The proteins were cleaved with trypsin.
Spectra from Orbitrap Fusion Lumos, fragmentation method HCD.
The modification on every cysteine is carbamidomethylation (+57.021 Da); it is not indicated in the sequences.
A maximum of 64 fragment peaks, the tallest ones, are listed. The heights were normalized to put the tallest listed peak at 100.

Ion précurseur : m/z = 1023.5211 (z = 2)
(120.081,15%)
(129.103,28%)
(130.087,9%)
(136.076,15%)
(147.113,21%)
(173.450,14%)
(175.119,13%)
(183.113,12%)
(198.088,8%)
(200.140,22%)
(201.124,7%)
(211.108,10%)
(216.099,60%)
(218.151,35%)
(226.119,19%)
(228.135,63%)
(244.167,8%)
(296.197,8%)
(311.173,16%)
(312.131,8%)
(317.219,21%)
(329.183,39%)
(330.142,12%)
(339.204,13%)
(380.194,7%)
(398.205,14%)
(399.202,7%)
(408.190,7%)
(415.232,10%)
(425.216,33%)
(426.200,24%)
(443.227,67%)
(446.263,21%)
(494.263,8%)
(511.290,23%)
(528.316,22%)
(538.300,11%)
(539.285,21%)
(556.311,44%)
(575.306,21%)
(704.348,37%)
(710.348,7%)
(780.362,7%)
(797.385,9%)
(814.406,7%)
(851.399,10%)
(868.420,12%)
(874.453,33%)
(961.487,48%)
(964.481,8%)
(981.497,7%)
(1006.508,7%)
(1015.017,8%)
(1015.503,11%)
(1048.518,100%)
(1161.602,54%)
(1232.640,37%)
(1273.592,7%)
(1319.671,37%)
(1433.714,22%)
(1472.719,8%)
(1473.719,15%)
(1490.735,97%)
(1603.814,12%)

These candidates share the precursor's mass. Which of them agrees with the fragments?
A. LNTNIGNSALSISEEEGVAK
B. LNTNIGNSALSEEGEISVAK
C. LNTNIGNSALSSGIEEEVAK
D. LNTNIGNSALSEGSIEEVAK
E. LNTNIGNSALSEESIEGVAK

LNTNIGNSALSSGIEEEVAK, labeled C.

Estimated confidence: 0.99
Marked peaks: {"147.113": "y_1", "218.151": "y_2", "317.219": "y_3", "446.263": "y_4", "575.306": "y_5", "704.348": "y_6", "874.453": "y_8", "961.487": "y_9", "1048.518": "y_10", "1161.602": "y_11", "1232.640": "y_12", "1319.671": "y_13", "1433.714": "y_14", "1490.735": "y_15", "1603.814": "y_16", "228.135": "b_2", "329.183": "b_3", "443.227": "b_4", "556.311": "b_5", "814.406": "b_8", "129.103": "y_1-H2O", "130.087": "y_1-NH3", "201.124": "y_2-NH3", "1472.719": "y_15-H2O", "1473.719": "y_15-NH3", "211.108": "b_2-NH3", "311.173": "b_3-H2O", "425.216": "b_4-H2O", "426.200": "b_4-NH3", "538.300": "b_5-H2O", "539.285": "b_5-NH3", "710.348": "b_7-NH3", "797.385": "b_8-NH3", "868.420": "b_9-NH3", "981.497": "b_10-NH3", "200.140": "a_2", "415.232": "a_4", "528.316": "a_5", "1015.017": "parent-NH3++", "198.088": "internal-NT-H2O", "216.099": "internal-NT", "312.131": "internal-NTN-H2O", "330.142": "internal-NTN", "399.202": "internal-NIGN"}